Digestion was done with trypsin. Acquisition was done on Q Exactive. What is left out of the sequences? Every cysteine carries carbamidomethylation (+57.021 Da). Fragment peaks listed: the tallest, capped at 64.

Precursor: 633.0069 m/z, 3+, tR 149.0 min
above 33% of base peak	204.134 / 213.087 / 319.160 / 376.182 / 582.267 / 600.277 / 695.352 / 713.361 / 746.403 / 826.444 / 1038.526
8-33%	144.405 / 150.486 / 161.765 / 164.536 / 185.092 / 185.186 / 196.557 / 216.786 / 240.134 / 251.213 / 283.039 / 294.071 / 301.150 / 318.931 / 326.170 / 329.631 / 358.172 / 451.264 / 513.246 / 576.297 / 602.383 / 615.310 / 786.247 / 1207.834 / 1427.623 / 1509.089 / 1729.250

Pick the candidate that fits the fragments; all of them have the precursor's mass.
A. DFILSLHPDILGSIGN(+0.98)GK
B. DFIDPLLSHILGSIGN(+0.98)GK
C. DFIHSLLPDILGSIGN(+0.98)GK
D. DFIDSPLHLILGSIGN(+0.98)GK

DFIHSLLPDILGSIGN(+0.98)GK, labeled C.

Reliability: very high
Fragment ions:
- 185.092: internal PD-CO
- 204.134: y2
- 213.087: internal PD
- 301.150: y3-H2O
- 319.160: y3
- 326.170: internal LPD
- 358.172: b3-H2O
- 376.182: b3
- 451.264: internal IHSL
- 513.246: b4
- 576.297: y6
- 582.267: b5-H2O
- 600.277: b5
- 615.310: y7-H2O
- 695.352: b6-H2O
- 713.361: b6
- 746.403: y8
- 826.444: b7
- 1038.526: b9